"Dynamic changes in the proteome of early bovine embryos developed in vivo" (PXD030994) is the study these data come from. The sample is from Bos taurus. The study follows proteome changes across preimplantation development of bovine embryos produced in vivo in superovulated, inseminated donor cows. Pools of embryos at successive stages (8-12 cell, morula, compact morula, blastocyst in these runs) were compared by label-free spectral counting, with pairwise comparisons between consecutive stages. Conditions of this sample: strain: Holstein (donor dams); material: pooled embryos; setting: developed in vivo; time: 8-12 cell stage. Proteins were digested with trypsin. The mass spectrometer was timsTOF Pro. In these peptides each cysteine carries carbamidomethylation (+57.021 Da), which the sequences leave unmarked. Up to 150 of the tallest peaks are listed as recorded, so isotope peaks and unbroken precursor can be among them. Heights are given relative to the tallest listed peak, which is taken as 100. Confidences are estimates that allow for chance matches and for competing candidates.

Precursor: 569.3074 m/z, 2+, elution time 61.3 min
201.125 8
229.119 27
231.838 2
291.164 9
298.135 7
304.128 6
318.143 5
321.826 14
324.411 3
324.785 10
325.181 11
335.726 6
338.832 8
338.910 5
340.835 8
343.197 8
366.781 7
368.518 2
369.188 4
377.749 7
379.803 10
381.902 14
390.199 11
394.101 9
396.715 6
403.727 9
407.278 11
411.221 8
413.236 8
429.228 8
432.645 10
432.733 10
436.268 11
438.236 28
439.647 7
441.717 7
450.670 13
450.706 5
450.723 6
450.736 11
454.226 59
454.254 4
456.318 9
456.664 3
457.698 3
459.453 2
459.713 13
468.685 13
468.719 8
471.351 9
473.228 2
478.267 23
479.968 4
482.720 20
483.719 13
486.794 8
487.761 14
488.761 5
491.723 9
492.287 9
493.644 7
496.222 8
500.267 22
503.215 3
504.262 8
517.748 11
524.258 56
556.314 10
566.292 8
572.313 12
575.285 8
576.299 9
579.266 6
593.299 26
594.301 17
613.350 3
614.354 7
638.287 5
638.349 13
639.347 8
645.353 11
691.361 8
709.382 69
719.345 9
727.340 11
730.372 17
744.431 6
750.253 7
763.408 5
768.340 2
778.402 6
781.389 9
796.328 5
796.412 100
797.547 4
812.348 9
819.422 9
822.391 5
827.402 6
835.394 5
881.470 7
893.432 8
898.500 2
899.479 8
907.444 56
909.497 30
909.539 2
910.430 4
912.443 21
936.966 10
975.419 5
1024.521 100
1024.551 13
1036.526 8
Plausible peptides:
  LDLSALAYSGK (confidence 99%)
Elemental formula: C51H84N12O17; Calculated mass: 1136.6077 Da; Error: -6.6 ppm; Share of listed intensity explained: 35%; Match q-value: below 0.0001; Species: Bos taurus; Residues whose order the peaks leave open: S9-K11
Annotated peaks: 796.41 (y8) | 1024.52 (y10) | 709.38 (y7) | 454.23 (y4) | 909.50 (y9) | 229.12 (b2) | 500.27 (b5) | 638.35 (y6) | 390.20 (y8-NH3^2) | 291.16 (y3) | 343.20 (SALA internal) | 429.23 (b4) | 201.13 (a2) | 639.35 (y6+i) | 411.22 (b4-H2O) | 778.40 (y8-H2O) | 613.35 (b6)